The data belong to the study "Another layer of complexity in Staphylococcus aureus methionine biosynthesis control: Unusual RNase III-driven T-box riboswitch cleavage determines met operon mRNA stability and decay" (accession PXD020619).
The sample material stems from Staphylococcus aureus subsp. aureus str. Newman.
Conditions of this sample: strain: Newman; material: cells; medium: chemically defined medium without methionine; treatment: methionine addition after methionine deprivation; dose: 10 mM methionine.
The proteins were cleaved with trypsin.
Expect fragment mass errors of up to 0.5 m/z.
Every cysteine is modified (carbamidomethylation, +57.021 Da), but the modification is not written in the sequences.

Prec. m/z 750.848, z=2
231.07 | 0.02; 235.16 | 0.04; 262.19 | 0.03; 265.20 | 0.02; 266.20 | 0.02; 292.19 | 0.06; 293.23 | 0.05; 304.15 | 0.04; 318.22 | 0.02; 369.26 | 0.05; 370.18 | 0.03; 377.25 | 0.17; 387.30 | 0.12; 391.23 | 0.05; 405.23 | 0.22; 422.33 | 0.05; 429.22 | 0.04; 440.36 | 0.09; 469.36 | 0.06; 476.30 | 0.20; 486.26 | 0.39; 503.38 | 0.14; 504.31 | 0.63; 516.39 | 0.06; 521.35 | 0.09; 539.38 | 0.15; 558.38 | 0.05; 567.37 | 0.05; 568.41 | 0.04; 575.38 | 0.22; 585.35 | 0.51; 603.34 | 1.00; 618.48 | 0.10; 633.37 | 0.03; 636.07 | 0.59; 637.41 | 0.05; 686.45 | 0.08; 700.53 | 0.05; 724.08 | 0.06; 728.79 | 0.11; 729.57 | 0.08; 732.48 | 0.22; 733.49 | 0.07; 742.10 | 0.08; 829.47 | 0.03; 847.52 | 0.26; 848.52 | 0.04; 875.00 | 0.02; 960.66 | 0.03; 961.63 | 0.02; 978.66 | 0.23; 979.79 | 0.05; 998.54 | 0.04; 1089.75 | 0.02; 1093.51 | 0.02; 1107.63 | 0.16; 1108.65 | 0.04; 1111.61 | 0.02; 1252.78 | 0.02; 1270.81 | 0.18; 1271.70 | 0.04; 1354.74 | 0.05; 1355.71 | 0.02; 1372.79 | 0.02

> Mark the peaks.
262.19 → y(2) +DK
503.38 → y(4) +LK
618.48 → y(5) +D
847.52 → y(7) +TQ
978.66 → y(8) +M
1107.63 → y(9) +E
1270.81 → y(10) +Y
636.07 → y(10)²⁺
700.53 → y(11)²⁺ +E
231.07 → b(2) +TE
998.54 → b(8)
1111.61 → b(9) +L
1354.74 → b(11) +KD
829.47 → y(7)-H2O
960.66 → y(8)-H2O
1089.75 → y(9)-H2O
1252.78 → y(10)-H2O
377.25 → b(3)-NH3
1093.51 → b(9)-H2O
742.10 → precursor-H2O²⁺
848.52 → y(7) M+1
979.79 → y(8) M+1
1108.65 → y(9) M+1
1271.70 → y(10) M+1
1355.71 → b(11) M+1

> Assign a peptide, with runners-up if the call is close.
TEYEMTQDLKDK 0.99